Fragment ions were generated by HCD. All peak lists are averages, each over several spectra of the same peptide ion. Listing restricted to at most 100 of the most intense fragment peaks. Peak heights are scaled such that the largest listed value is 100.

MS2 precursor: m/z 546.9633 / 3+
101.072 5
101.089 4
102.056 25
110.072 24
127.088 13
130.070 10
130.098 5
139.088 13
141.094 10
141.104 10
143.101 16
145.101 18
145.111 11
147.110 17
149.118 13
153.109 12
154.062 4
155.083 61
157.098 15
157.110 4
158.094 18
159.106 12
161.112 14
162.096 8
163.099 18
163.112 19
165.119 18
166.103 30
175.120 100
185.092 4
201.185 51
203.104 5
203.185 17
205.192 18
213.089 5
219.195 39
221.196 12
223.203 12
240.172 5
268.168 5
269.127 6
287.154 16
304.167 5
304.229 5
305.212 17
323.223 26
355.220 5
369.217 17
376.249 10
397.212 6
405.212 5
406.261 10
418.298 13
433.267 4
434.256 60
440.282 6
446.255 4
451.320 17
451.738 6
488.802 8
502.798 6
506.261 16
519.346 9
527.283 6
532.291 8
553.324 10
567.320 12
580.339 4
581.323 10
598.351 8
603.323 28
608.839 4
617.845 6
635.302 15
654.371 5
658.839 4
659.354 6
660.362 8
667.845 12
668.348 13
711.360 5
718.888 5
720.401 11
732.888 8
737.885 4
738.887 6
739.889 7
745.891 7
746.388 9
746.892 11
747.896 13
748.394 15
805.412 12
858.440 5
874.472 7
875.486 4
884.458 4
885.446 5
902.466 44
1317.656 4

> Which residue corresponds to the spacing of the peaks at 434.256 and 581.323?
The gap comes to 147.067. The residue that fits is phenylalanine (F), residue mass 147.068.

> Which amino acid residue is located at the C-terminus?
Residue: arginine (R).

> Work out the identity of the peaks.
y1 +R 175.120 | y2 +E 304.167 | y3 +T 405.212 | y4 +T 506.261 | y5 +E 635.302 | y6 +I 748.394 | y7 +G 805.412 | y8 +P 902.466 | y8^2 451.738 | y10^2 +FR 603.323 | b1 +[iTRAQ8plex]-E 434.256 | b2 +F 581.323 | b3^2 +R 369.217 | b5^2 +PG 446.255 | b6^2 +I 502.798 | b7^2 +E 567.320 | b8^2 +T 617.845 | b10^2 +TE 732.888 | y1-18 157.110 | y1-17 158.094 | y8-18 884.458 | y8-17 885.446 | b3-17 720.401 | b5-17 874.472 | b8-18^2 608.839 | b9-18^2 659.354 | a1 406.261 | a2 553.324 | int(PGI) 268.168 | int(PGIE) 397.212 | Imm-E 102.056 | cleaved tag 305.212 | b5-17 13C 875.486

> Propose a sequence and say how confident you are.
[iTRAQ8plex]-EFRPGIETTER
Certainty: 99%

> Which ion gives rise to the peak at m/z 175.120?
m/z 175.120 represents y1, namely the last residue (R), charge 1+.

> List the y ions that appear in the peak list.
y1, y2, y3, y4, y5, y6, y7, y8 and y10.

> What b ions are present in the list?
b1, b2, b3, b5, b6, b7, b8 and b10.